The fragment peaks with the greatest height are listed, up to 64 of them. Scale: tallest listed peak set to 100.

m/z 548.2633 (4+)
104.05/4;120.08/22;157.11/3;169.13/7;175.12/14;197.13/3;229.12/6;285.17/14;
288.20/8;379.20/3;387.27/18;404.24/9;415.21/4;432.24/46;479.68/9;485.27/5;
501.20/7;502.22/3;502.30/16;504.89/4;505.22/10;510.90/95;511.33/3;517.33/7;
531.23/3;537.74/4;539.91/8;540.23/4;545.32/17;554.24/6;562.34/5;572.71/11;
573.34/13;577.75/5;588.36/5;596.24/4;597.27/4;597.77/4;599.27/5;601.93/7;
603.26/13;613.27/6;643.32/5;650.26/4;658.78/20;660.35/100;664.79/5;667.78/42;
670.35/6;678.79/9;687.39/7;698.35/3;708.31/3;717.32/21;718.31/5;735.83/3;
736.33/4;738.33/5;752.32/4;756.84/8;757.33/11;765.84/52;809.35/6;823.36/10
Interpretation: RQFLDPVEMAMFNADVIR with a calcium ion in place of two protons (+37.947 Da); the site is not settled, 0.90
Source protein: F420-dependent methylenetetrahydromethanopterin dehydrogenase (mtd, Q6M099)
Peak annotations:
104.05/4 [imm. M];120.08/22 [imm. F];157.11/3 [y1-H2O];169.13/7 [internal PV-CO];175.12/14 [y1];197.13/3 [internal PV];229.12/6 [internal LD];285.17/14 [b2];
288.20/8 [y2];379.20/3 [b6++];387.27/18 [y3];404.24/9 [a3];415.21/4 [b3-NH3];432.24/46 [b3];479.68/9 [?];485.27/5 [y4-NH3];
501.20/7 [?];502.22/3 [?];502.30/16 [y4];504.89/4 [?];505.22/10 [?];510.90/95 [?];511.33/3 [?];517.33/7 [a4];
531.23/3 [?];537.74/4 [?];539.91/8 [?];540.23/4 [?];545.32/17 [b4];554.24/6 [?];562.34/5 [?];572.71/11 [?];
573.34/13 [y5];577.75/5 [b9++];588.36/5 [?];596.24/4 [?];597.27/4 [?];597.77/4 [?];599.27/5 [?];601.93/7 [?];
603.26/13 [?];613.27/6 [b10++];643.32/5 [b5-NH3];650.26/4 [?];658.78/20 [y11-H2O++];660.35/100 [b5];664.79/5 [?];667.78/42 [y11++];
670.35/6 [?];678.79/9 [b11++];687.39/7 [?];698.35/3 [?];708.31/3 [y12-H2O++];717.32/21 [y12++];718.31/5 [?];735.83/3 [?];
736.33/4 [?];738.33/5 [?];752.32/4 [b12++];756.84/8 [y13-H2O++];757.33/11 [y13-NH3++];765.84/52 [y13++];809.35/6 [b13++];823.36/10 [y14++]

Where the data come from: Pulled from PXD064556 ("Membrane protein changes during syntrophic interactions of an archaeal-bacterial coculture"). The study covers Nitratidesulfovibrio vulgaris str. Hildenborough and Methanococcus maripaludis S2. Sample details: material: whole cells; medium: CCMA medium, anaerobic, 37 °C; time: stationary phase. Digestion was done with trypsin. Peptides were fragmented with HCD and the spectra were recorded on Orbitrap Exploris 480.